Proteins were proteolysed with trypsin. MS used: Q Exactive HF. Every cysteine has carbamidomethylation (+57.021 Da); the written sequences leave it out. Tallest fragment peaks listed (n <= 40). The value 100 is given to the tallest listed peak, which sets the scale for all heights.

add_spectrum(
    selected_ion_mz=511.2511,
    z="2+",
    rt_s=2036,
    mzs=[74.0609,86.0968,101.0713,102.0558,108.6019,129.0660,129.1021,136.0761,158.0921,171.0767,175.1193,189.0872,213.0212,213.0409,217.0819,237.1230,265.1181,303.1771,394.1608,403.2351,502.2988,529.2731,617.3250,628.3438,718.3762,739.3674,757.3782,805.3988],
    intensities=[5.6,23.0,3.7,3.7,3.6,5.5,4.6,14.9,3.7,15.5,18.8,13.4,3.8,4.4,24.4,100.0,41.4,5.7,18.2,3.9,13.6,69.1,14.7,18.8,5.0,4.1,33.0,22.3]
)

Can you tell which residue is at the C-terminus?
Arginine, i.e. R.

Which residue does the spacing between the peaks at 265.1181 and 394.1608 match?
The step is 129.0427; glutamate (E) has residue mass 129.0426 and matches it.

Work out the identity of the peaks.
74.0609 is a1; 101.0713 is int AG-CO; 102.0558 is Imm-E; 129.0660 is int AG; 136.0761 is Imm-Y; 158.0921 is y1-NH3; 175.1193 is y1; 237.1230 is a2; 265.1181 is b2; 303.1771 is y3; 394.1608 is b3; 529.2731 is y5; 628.3438 is y6; 739.3674 is y7-H2O; 757.3782 is y7

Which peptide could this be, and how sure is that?
TYEVPEAGR
Confidence in the match: 0.99

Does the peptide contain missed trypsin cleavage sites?
No.